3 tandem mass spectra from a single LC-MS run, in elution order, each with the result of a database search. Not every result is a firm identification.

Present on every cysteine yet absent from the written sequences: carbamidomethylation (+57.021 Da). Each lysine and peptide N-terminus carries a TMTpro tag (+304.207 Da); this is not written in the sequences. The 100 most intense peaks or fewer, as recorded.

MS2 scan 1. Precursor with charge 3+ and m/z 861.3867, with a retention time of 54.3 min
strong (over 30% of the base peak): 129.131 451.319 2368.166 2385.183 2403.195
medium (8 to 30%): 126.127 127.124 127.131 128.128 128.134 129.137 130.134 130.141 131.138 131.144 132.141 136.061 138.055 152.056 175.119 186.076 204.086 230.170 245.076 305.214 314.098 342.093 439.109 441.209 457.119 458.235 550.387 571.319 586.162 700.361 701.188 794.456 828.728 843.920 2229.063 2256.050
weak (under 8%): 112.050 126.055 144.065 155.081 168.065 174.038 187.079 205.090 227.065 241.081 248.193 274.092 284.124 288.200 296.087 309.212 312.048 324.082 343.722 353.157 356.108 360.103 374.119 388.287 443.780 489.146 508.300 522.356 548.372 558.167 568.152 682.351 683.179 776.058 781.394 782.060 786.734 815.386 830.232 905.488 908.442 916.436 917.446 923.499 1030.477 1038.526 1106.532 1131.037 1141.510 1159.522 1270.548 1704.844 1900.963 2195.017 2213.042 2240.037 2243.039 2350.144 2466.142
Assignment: RRS[Phospho]ISET[Phospho]EENTDELPGER, probable, 90%
Explained peaks: 175.119 is y1, 458.235 is y4, 571.319 is y5, 700.361 is y6, 815.386 is y7, 916.436 is y8, 1030.477 is y9, 1159.522 is y10, 309.212 is b2^2+, 441.209 is y4-NH3, 682.351 is y6-H2O, 1141.510 is y10-H2O, 1270.548 is y11-H2O, 343.722 is b3-H3PO4^2+, 443.780 is b5-H3PO4^2+, 508.300 is b6-H3PO4^2+, 828.728 is precursor-H3PO4^3+, 305.214 is tag ion, 126.127 is reporter ion, 127.124 is reporter ion, 127.131 is reporter ion, 128.128 is reporter ion, 128.134 is reporter ion, 129.131 is reporter ion, 129.137 is reporter ion, 130.134 is reporter ion, 130.141 is reporter ion, 131.138 is reporter ion, 131.144 is reporter ion, 132.141 is reporter ion

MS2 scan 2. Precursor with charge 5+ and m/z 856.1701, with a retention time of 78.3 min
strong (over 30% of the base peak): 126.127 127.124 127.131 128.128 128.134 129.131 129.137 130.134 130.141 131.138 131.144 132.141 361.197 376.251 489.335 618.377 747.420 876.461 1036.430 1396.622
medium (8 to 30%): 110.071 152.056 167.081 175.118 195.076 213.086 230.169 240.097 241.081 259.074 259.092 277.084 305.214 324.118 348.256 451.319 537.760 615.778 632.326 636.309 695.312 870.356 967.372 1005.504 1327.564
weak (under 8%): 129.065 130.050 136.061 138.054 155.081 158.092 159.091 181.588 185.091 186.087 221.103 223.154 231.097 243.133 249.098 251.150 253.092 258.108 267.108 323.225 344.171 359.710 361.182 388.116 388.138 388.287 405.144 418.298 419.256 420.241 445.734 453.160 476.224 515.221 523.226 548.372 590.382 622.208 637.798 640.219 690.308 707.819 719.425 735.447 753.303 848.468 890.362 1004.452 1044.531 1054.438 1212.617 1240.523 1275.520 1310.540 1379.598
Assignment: ALEEEEM[Oxidation]EQVGQAEHLEEEHDPS[Phospho]PEEQDRDWR, probable, 90%
Explained peaks: 175.118 is y1, 361.197 is y2, 476.224 is y3, 632.326 is y4, 1004.452 is y7, 615.778 is y9^2+, 376.251 is b1, 489.335 is b2, 618.377 is b3, 747.420 is b4, 876.461 is b5, 1005.504 is b6, 158.092 is y1-NH3, 344.171 is y2-NH3, 1396.622 is y11-H3PO4, 348.256 is a1, 590.382 is a3, 719.425 is a4, 848.468 is a5, 185.091 is int(DP-CO), 186.087 is int(GQ), 213.086 is int(DP), 223.154 is int(HL-CO), 231.097 is int(EE-CO), 240.097 is int(EQ-H2O), 241.081 is int(EE-H2O), 243.133 is int(LE), 249.098 is int(EH-H2O), 251.150 is int(HL), 253.092 is int(HD), 258.108 is int(EQ), 259.074 is int(EM[Oxidation]-H2O), 259.092 is int(EE), 267.108 is int(EH), 277.084 is int(EM[Oxidation]), 405.144 is int(M[Oxidation]EQ), 515.221 is int(QDRD), 110.071 is immonium H, 159.091 is immonium W, 305.214 is tag ion, 126.127 is reporter ion, 127.124 is reporter ion, 127.131 is reporter ion, 128.128 is reporter ion, 128.134 is reporter ion, 129.131 is reporter ion, 129.137 is reporter ion, 130.134 is reporter ion, 130.141 is reporter ion, 131.138 is reporter ion, 131.144 is reporter ion, 132.141 is reporter ion

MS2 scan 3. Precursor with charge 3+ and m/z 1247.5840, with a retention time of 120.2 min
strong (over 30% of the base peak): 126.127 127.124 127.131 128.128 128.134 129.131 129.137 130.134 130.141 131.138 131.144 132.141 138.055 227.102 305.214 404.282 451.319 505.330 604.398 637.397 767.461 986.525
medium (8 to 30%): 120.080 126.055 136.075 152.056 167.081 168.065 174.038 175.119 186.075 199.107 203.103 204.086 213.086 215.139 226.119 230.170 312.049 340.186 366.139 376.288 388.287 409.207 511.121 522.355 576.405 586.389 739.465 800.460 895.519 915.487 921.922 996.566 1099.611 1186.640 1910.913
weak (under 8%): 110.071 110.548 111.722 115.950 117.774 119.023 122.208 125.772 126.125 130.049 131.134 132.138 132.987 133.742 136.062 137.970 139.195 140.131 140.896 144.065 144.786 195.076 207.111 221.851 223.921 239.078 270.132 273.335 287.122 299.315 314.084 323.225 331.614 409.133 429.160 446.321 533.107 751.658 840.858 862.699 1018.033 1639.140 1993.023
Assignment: VTVYQTGES[Phospho]DTDSFEGDPEISLADYWK, uncertain, 55%; else VTVYQTGESDTDS[Phospho]FEGDPEISLADYWK, outside chance, 20%; else VTVYQTGESDT[Phospho]DSFEGDPEISLADYWK, outside chance, 20%
The site of the modification is ambiguous.
Explained peaks (best match): 451.319 is y1, 637.397 is y2, 800.460 is y3, 915.487 is y4, 986.525 is y5, 1099.611 is y6, 1186.640 is y7, 404.282 is b1, 505.330 is b2, 604.398 is b3, 767.461 is b4, 895.519 is b5, 996.566 is b6, 586.389 is b3-H2O, 376.288 is a1, 576.405 is a3, 739.465 is a4, 199.107 is int(PE-CO), 213.086 is int(DP), 227.102 is int(PE), 340.186 is int(PEI), 120.080 is immonium F, 136.075 is immonium Y, 305.214 is tag ion, 126.125 is reporter ion, 126.127 is reporter ion, 127.124 is reporter ion, 127.131 is reporter ion, 128.128 is reporter ion, 128.134 is reporter ion, 129.131 is reporter ion, 129.137 is reporter ion, 130.134 is reporter ion, 130.141 is reporter ion, 131.134 is reporter ion, 131.138 is reporter ion, 131.144 is reporter ion, 132.138 is reporter ion, 132.141 is reporter ion

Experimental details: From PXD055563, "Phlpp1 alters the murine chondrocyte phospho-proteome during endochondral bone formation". This sample is of Mus musculus origin. Sample details: material: chondrocytes; extract: phosphopeptide enriched (Fe-NTA); fraction: 07. The peptides result from digestion with trypsin. Instrument for these spectra: Orbitrap Fusion Lumos.